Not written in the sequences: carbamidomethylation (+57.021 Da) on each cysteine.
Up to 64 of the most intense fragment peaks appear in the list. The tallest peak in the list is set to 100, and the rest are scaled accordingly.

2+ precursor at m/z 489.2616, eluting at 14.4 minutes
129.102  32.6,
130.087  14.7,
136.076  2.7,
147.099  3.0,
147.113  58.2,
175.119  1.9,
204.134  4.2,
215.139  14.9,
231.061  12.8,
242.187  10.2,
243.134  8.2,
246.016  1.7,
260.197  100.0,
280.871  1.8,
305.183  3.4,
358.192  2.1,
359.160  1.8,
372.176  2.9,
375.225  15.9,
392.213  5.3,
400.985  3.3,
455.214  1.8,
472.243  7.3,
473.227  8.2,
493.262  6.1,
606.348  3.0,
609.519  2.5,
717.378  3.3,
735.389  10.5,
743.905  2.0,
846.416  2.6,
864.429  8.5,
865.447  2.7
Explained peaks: -
Proposed peptides: none found
Measured neutral mass: 976.509 Da

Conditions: The protein sample was treated with trypsin for digestion. The mass spectrometer was Q Exactive HF.